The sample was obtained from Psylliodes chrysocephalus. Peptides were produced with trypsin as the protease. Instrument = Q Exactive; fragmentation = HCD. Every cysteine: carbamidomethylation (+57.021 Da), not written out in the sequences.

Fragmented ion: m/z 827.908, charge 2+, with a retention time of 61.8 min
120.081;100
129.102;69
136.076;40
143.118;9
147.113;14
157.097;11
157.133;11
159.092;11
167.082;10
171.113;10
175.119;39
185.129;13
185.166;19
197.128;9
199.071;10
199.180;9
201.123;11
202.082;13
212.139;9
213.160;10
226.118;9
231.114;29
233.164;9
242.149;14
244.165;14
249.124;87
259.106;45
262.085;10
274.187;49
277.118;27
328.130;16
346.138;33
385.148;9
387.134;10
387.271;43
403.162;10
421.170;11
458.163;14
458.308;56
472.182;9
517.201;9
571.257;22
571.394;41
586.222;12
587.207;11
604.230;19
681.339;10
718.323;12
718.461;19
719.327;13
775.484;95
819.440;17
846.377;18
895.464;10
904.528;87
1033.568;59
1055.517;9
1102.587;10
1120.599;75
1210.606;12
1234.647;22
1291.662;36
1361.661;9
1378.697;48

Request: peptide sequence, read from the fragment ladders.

The precursor is at m/z 827.908, its charge is 2+, and its neutral mass is 1653.801 Da.

y fragments, read from the C-terminus, starting with one water and one proton (19.018):
y1 175.119: +156.101 = R
y2 274.187: +99.068 = V
y3 387.271: +113.084 = L/I
y4 458.308: +71.037 = A
y5 571.394: +113.086 = L/I
y6 718.461: +147.067 = F
y7 775.484: +57.023 = G
y8 904.528: +129.044 = E
y9 1033.568: +129.040 = E
y10 1120.599: +87.031 = S
y11 1234.647: +114.048 = N
y12 1291.662: +57.015 = G
y13 1378.697: +87.035 = S
From the final y ion to the whole peptide (MH+): 276.11 = perhaps E + F (order unknown)

Take a proton (1.007) as the start and read the b series from the N-terminus:
b2 277.118: +276.111 = perhaps E + F (order unknown)
b4 421.170: +144.052 = perhaps G + S (order unknown)

These singly charged ions give only part of the sequence: <gap 276.111>SGNSEEGFLALVR. Mass does not tell L from I, so L stands for either.

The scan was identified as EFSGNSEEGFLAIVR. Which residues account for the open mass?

276.111: EF, 276.111 by calculation
Calculated mass 1653.800 Da; observed 1653.801 Da.

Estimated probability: 99%
Peak assignments: imm F at 120.08 | internal-LA-CO at 157.13 | y1 at 175.12 | internal-LA at 185.13 | internal-IV-CO at 185.17 | internal-NS at 202.08 | internal-IV at 213.16 | a2 at 249.12 | b2-H2O at 259.11 | y2 at 274.19 | b2 at 277.12 | b3-H2O at 346.14 | y3 at 387.27 | b4-H2O at 403.16 | b4 at 421.17 | y4 at 458.31 | b5-H2O at 517.20 | y5 at 571.39 | b6-H2O at 604.23 | y13-NH3^2+ at 681.34 | y6 at 718.46 | y7 at 775.48 | y8 at 904.53 | y9 at 1033.57 | y10-H2O at 1102.59 | y10 at 1120.60 | y11 at 1234.65 | y12 at 1291.66 | y13-NH3 at 1361.66 | y13 at 1378.70